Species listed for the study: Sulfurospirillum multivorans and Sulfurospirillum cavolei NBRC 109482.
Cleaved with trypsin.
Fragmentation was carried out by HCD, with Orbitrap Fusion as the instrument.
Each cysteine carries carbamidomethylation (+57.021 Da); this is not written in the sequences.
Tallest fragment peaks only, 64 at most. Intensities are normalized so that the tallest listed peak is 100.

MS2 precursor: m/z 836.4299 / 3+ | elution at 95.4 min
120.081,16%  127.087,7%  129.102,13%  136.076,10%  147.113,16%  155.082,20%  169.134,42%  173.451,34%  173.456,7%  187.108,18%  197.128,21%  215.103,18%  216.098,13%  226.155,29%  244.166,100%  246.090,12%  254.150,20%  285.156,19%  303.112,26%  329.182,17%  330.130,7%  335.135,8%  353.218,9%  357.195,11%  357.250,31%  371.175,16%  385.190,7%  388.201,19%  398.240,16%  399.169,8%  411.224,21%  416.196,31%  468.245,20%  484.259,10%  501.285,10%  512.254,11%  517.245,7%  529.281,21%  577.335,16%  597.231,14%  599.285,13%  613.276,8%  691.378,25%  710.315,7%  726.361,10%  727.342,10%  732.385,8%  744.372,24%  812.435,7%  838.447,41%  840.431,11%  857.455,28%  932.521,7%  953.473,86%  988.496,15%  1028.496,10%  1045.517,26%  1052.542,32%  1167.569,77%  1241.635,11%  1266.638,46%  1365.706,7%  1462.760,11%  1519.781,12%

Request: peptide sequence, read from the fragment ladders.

The precursor ion at m/z 836.4299 carries charge 3+, so its neutral mass is 2506.268 Da.

y series, reading in from the C-terminus, initial value water plus a proton (19.018):
y1 147.113: +128.095 = K
y2 244.166: +97.053 = P
y3 357.250: +113.084 = L/I
y5 577.335: +220.085 = possibly G + Y (order not shown)
y6 691.378: +114.043 = N
y7 838.447: +147.069 = F
y8 953.473: +115.026 = D
y9 1052.542: +99.069 = V
y10 1167.569: +115.027 = D
y11 1266.638: +99.069 = V
y12 1365.706: +99.068 = V
y13 1462.760: +97.054 = P
y14 1519.781: +57.021 = G
Whole peptide (MH+) minus the last y ion: 987.49 = a gap (residues unknown)

b fragments, read from the N-terminus, starting with one proton (1.007):
b2 246.090: +245.083 = possibly M + N (order not shown)
b3 303.112: +57.022 = G
b4 416.196: +113.084 = L/I
b5 529.281: +113.085 = L/I
b7 744.372: +215.091 = possibly N + T, or Q + S (order not shown)
b8 857.455: +113.083 = L/I
b9 988.496: +131.041 = M
b10 1045.517: +57.021 = G
b12 1241.635: +196.118 = possibly P + V (order not shown)

Putting the steps together: <gap 245.083>GLL<gap 215.091>LMGPVVDVDFN<gap 220.085>LPK. This is not a full sequence. Any L could be I.

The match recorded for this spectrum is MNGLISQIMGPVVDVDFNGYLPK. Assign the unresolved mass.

MN accounts for the 245.083 gap (calc. 245.083).
SQ accounts for the 215.091 gap (calc. 215.091).
GY accounts for the 220.085 gap (calc. 220.085).
Calculated mass 2506.260 Da; observed 2506.268 Da.

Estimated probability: 98%
Fragment matches:
120.081 → immonium F
127.087 → GP-CO internal
129.102 → y1-H2O
136.076 → immonium Y
147.113 → y1
155.082 → GP internal
169.134 → PV-CO internal
187.108 → VD-CO internal
197.128 → PV internal
215.103 → VD internal
216.098 → SQ internal
226.155 → y2-H2O
244.166 → y2
246.090 → b2
254.150 → GPV internal
285.156 → NGL internal
303.112 → b3
329.182 → ISQ internal
330.130 → DVD internal
335.135 → NGY internal
353.218 → GPVV internal
357.250 → y3
385.190 → MGPV internal
388.201 → a4
398.240 → NGLI internal
399.169 → b4-NH3
411.224 → PVVD internal
416.196 → b4
501.285 → a5
512.254 → b5-NH3
529.281 → b5
577.335 → y5
599.285 → b6-NH3
691.378 → y6
726.361 → b7-H2O
727.342 → b7-NH3
744.372 → b7
838.447 → y7
840.431 → b8-NH3
857.455 → b8
953.473 → y8
988.496 → b9
1028.496 → b10-NH3
1045.517 → b10
1052.542 → y9
1167.569 → y10
1241.635 → b12
1266.638 → y11
1365.706 → y12
1462.760 → y13
1519.781 → y14